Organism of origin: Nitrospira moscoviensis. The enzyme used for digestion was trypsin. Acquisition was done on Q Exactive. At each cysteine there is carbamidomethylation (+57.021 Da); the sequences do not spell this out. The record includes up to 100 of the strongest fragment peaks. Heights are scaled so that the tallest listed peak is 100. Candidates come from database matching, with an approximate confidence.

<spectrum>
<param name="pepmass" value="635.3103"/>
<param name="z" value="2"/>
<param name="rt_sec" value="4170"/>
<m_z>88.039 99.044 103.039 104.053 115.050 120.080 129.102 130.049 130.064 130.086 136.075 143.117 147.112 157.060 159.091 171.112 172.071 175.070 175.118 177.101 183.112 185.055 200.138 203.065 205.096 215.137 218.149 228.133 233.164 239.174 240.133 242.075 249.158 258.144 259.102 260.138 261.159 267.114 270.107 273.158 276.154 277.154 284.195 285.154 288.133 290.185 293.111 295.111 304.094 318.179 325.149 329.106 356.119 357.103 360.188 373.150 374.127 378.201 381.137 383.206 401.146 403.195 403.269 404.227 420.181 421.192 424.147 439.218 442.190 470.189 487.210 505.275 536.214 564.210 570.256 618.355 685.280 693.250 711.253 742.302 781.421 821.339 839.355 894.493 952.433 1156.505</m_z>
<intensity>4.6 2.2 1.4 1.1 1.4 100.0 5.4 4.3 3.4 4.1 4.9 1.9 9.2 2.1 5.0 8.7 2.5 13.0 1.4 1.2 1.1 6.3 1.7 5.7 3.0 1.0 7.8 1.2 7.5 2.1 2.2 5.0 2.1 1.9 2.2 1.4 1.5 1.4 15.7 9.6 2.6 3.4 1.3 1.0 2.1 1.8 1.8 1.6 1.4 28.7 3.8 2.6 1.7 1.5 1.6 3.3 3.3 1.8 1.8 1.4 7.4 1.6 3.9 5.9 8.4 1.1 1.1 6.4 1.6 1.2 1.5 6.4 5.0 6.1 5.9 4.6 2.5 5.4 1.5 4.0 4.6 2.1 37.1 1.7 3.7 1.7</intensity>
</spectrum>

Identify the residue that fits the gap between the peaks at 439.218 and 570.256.
The residue matching the gap of 131.038 is methionine (M), residue mass 131.040.

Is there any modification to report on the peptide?
No, nothing to report.

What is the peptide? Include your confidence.
LGFLPGDMYEK
Reliability: high, 99%

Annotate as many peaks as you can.
147.112: y(1); 276.154: y(2); 439.218: y(3); 570.256: y(4); 685.280: y(5); 742.302: y(6); 839.355: y(7); 420.181: y(7)(2+); 952.433: y(8); 171.112: b(2); 318.179: b(3); 129.102: y(1)-H2O; 130.086: y(1)-NH3; 258.144: y(2)-H2O; 821.339: y(7)-H2O; 143.117: a(2); 290.185: a(3); 177.101: int GF-CO; 205.096: int GF; 233.164: int FL-CO; 261.159: int FL; 267.114: int MY-CO; 270.107: int PGD; 293.111: int YE; 295.111: int MY; 304.094: int GDM; 401.146: int PGDM; 564.210: int PGDMY; 693.250: int PGDMYE; 88.039: D immonium; 104.053: M immonium; 120.080: F immonium; 136.075: Y immonium

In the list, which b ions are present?
b2 and b3.

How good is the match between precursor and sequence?
Referenced to the computed m/z of 635.3128, the error is -4.0 ppm.

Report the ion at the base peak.
That peak, m/z 120.080, is F immonium: the immonium ion of phenylalanine.